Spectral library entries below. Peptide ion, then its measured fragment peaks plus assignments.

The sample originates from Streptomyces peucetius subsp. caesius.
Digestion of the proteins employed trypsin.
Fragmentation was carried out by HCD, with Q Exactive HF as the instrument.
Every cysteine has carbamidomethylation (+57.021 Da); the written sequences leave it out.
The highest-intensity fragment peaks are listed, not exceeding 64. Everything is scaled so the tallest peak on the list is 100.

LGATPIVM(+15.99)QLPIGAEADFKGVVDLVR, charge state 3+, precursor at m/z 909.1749
197.1289=10 211.1442=51(int(PI)) 212.1033=19(int(GAT-H2O)) 227.1027=27 228.1347=10
230.1132=16(int(GAT)) 242.1503=40(b3) 268.1658=14(int(PIG)) 276.1022=23(int(M(+15.99)Q)) 298.1773=10
310.2133=26(int(PIV)) 325.1876=33(b4-H2O) 326.1705=31 339.2029=10(int(QLP)) 343.1988=18(b4)
375.1694=27(int(VM(+15.99)Q)) 387.2708=40(y3) 389.1860=31(int(M(+15.99)QL)) 409.2099=15 411.2596=10(int(TPIV))
422.2394=15(b5-H2O) 457.2478=16(int(PIVM(+15.99))) 488.2559=17(int(IVM(+15.99)Q)) 496.2791=11 502.2951=10(y4)
521.3061=12 535.3233=12(b6-H2O) 540.2971=10 581.3613=10 585.3086=18(int(PIVM(+15.99)Q))
601.3674=21(y5) 634.3918=20(b7-H2O) 692.3938=10 698.3919=32(int(PIVM(+15.99)QL)) 710.4098=18
714.3904=100 738.3998=19(y14²⁺) 757.4566=74(y7) 795.0989=14 795.4437=32
823.4863=11 827.4717=47 843.4665=92(y16²⁺) 855.4713=19 885.5525=22(y8)
900.0156=15(y17²⁺) 900.5085=23 940.5554=18 955.5235=12(y18-NH3²⁺) 997.5784=92
1032.6205=35(y9) 1037.5562=14(y19²⁺) 1087.5831=17 1110.6642=32 1147.6505=18(y10)
1211.7128=49 1218.6848=22(y11) 1310.7776=12 1347.7446=17 1348.7233=11
1475.7888=33(y14) 1536.8824=20 1685.9255=89(y16) 1688.9150=12
ID confidence: 99%

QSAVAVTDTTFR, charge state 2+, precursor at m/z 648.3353
90.6706=7 91.9216=7 101.0714=9(a1) 102.1445=7 108.8437=7
120.0816=7(immonium F) 129.1027=21 143.1180=20(int(AV-CO)) 159.0766=11(int(SA)) 168.7031=8
170.0919=8 171.0763=13 171.1122=15(int(AV)) 175.1196=44(y1) 187.0725=8
188.1026=10(a2) 198.0875=28(b2-H2O) 199.0710=9(b2-NH3) 212.1024=47 216.0981=34(b2)
217.0822=10(int(TD)) 225.4123=9 225.4343=22 240.1345=10 256.9310=8
269.1232=30(b3-H2O) 287.0993=8 287.1346=20(b3) 288.2026=44 311.1719=17
340.1963=19 341.1816=36 368.1934=16(b4-H2O) 369.1772=29(b4-NH3) 440.2151=16(b5-NH3)
508.2921=11 509.2883=11 511.8104=9 518.7999=12 524.2829=44(y4)
529.3094=13 630.3251=11 639.3239=43(p-H2O²⁺) 639.8365=13 725.4254=26
726.4311=33 740.3605=61(y6) 772.4135=19 839.4226=59(y7) 910.4639=100(y8)
1009.5266=34(y9) 1036.5941=27 1080.5696=32(y10) 1167.5900=11(y11)
ID confidence: 99%

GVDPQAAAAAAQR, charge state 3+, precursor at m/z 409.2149
86.0970=49 101.0714=21(immonium Q) 104.0535=5 110.0717=17 115.0870=20
129.1024=100(a2) 132.0808=8 136.0760=17 141.1025=6 143.0816=11
143.1179=25 147.1125=7 157.0963=21(b2) 157.1335=9 158.0930=7(y1-NH3)
159.0781=8 159.0926=9 170.0597=9 173.1283=15 175.1188=59(y1)
185.0921=7 200.1046=6 201.1243=7 209.1409=5 214.1189=7(int(AAA))
224.6149=16 226.1186=27 235.1440=6 237.1350=8 239.1118=5
272.1721=6 288.2026=12 297.1562=10(int(PQA)) 301.4979=6 301.5307=7
303.1764=10(y2) 341.1501=8 374.2157=23(y3) 377.2032=9 402.2488=5
403.2330=5 412.1826=8(int(DPQA)) 420.2323=5 445.2540=32(y4) 446.2401=19
483.2222=7 487.3005=7 516.2909=24(y5) 517.2803=21 518.2766=6
531.2759=5 547.3071=9 558.3353=7 568.2709=11(b6) 587.3257=22(y6)
604.3111=8 616.3422=13 658.3627=19(y7) 701.3558=8 705.3788=6
726.4169=7 729.4039=21(y8) 802.3814=6 857.4573=5(y9)
ID confidence: 99%

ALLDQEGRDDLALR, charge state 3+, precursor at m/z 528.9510
110.0719=5 112.0873=3(immonium R-NH3) 115.0875=3 120.0811=11 129.1026=6
136.0759=22 143.1183=5 157.1338=80(a2) 157.1487=3 158.0933=8(y1-NH3)
159.0917=3 171.1129=3 175.1191=36(y1) 183.1128=4 185.1289=32(b2)
193.0974=7 199.1808=7 201.1236=6(int(LD-CO)) 224.9673=5 229.1196=5(int(LD))
244.0932=3(int(DQ)) 271.1774=6(y2-NH3) 286.1494=3 288.2039=5(y2) 301.4986=2
303.1788=15 359.2419=6(y3) 370.1732=3 458.2540=17(y8²⁺) 472.3258=29(y4)
522.7743=3(y9²⁺) 523.2803=5(p-NH3³⁺) 561.2797=3 577.8005=7(y10-H2O²⁺) 578.2925=12(y10-NH3²⁺)
579.3034=3 586.8057=36(y10²⁺) 587.2972=20 644.3190=45(y11²⁺) 644.4409=3
672.3736=5 691.8608=2(y12-H2O²⁺) 692.3568=3(y12-H2O²⁺ M+1) 692.8779=4 700.8607=100(y12²⁺)
701.0036=3 701.2329=3 743.4046=3 757.4034=6(y13²⁺) 758.4201=3
776.3931=3 805.9448=3 806.4431=3 814.3738=4 816.3107=5
856.4724=3 898.4707=5(y8-NH3) 899.4605=3 929.3892=11 1000.4399=3
1027.5176=4(y9-NH3) 1113.5221=4(b10) 1226.6102=4(b11) 1227.5826=3
ID confidence: 99%

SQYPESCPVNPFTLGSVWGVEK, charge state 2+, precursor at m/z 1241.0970
181.0608=9 197.1289=5(int(PV)) 199.0721=7(b2-NH3) 199.1075=8(int(PE-CO)) 216.0980=75(b2)
224.2527=5 227.1027=30(int(PE)) 240.1331=6 248.0704=5(int(SC)) 258.1442=15(y2-H2O)
261.1233=5(int(YP)) 276.1556=13(y2) 296.1239=15(int(PES-H2O)) 311.1716=16(int(PVN)) 314.1343=26(int(PES))
331.1609=12 343.1770=5(int(VWG)) 357.1590=9(int(CPV)) 365.1453=6 375.2238=6(y3)
379.1610=21(b3) 390.1654=15(int(YPE)) 426.1802=4 428.1649=5 432.2458=36(y4)
446.1721=13 456.1540=20 459.1868=7(b4-NH3) 471.2024=5(int(CPVN)) 474.1656=30(int(PESC))
527.2946=9 588.2339=4(b5-NH3) 618.3244=50(y5) 637.2292=5 642.2909=6
652.2725=6 656.3500=5 670.2852=16(int(PESCPV)) 671.2759=5 684.3731=8
717.3932=12(y6) 767.3019=7 784.3289=18 804.4275=11(y7) 834.3093=6(b7-H2O)
852.3124=8(b7) 861.4471=41(y8) 947.3937=6 974.5322=22(y9) 1028.4589=4
1052.0024=6 1052.5084=8 1075.5790=21(y10) 1222.6449=7(y11) 1301.7039=6
1302.6819=4(y12-NH3) 1319.7002=100(y12) 1433.7421=31(y13) 1629.8640=61(y15) 1789.8918=8(y16)
1790.9209=7 1876.9528=7 1877.9093=8 2103.0278=8(y19)
ID confidence: 99%